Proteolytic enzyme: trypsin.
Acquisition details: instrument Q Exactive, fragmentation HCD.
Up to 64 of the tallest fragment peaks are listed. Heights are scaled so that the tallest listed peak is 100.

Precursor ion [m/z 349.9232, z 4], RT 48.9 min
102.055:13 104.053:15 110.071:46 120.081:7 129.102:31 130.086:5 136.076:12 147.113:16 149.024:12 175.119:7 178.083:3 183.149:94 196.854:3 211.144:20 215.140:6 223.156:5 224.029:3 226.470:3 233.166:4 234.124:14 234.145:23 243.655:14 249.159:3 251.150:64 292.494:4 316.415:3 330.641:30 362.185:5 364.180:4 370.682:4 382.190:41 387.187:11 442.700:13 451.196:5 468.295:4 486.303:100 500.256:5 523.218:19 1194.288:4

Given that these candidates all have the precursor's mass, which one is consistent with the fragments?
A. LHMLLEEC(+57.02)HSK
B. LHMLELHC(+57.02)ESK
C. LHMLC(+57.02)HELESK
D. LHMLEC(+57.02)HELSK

LHMLELHC(+57.02)ESK, option B.

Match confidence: very high
Peaks accounted for: 102.055 = imm(E); 104.053 = imm(M); 110.071 = imm(H); 129.102 = y1-H2O; 130.086 = y1-NH3; 147.113 = y1; 223.156 = a2; 234.145 = y2; 251.150 = b2; 330.641 = y5^2+; 364.180 = b3-H2O; 382.190 = b3; 387.187 = y6^2+; 442.700 = y7-H2O^2+; 523.218 = y4